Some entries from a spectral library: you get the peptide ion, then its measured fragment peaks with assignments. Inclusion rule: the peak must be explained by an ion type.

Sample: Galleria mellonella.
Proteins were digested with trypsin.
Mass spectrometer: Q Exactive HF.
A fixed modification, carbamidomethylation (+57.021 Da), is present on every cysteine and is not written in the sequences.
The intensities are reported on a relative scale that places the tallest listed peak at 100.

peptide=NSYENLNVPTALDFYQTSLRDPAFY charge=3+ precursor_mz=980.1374
202.084;12 b2
252.134;28 int(PTA-H2O)
270.146;31 int(PTA)
284.124;18 int(DPA)
316.168;15 int(PAF)
329.151;77 y2
347.136;12 b3-H2O
357.177;13 int(ENL)
365.146;29 b3
376.189;16 int(LDF)
383.229;15 int(PTAL)
407.157;17 int(YEN)
441.247;18 int(NLNV)
494.188;20 b4
497.237;14 y4
498.257;79 int(PTALD)
591.204;21 b5-NH3
608.239;14 b5
645.329;19 int(PTALDF)
704.291;31 b6-NH3
721.319;48 b6
768.368;54 y6
818.332;23 b7-NH3
835.359;29 b7
864.425;19 y7-NH3
881.455;25 y7
917.404;59 b8-NH3
934.425;100 b8
968.484;61 y8
994.473;15 y17-NH3²⁺
1069.532;83 y9
1179.583;26 y10-H2O
1180.587;31 y10-H2O isotope
1197.595;46 y10
1360.657;30 y11
1507.738;23 y12
1622.765;47 y13
1889.895;13 y16-H2O
Confidence in the match: firm, 99%